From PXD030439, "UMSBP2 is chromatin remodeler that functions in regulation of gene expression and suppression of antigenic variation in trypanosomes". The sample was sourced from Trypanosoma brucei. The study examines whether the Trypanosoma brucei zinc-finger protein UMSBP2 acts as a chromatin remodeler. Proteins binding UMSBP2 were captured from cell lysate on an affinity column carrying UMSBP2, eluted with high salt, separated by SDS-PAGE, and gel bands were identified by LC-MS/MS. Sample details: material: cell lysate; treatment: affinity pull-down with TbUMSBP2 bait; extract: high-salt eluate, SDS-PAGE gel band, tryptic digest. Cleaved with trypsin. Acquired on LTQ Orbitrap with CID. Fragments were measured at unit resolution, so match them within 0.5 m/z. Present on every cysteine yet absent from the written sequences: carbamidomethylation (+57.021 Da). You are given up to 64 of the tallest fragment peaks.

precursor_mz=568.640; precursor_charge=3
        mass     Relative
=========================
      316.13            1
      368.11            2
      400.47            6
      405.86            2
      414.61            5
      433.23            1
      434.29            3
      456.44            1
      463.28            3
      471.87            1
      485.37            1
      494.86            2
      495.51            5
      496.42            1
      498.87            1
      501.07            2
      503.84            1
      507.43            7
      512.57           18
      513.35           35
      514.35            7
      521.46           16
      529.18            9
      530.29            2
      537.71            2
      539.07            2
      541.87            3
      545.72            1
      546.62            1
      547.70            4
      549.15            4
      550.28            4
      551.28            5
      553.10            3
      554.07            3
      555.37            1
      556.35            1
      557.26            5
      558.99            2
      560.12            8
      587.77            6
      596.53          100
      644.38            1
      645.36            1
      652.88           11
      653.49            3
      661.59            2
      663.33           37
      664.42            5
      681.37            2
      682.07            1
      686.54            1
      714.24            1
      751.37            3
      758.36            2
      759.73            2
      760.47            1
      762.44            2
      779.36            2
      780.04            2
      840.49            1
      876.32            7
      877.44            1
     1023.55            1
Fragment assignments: 434.29 is y4+, 549.15 is y5+ +D, 663.33 is y6+ +N, 762.44 is y7+ +V, 876.32 is y8+ +N, 547.70 is y10++ +AM[Oxidation], 596.53 is y11++ +P, 652.88 is y12++ +I, 513.35 is b5+, 521.46 is b10++, 779.36 is b15++, 512.57 is y9++ or b10-H2O++, 514.35 is b5+ isotope, 877.44 is y8+ isotope
Peptide: GKLTIPAM[Oxidation]NVNDSVTK (prob. 99%)
Modified residues: oxidation on M8; Monoisotopic mass: 1702.8924 Da; Share of listed intensity explained: 66%; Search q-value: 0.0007; Species: Trypanosoma brucei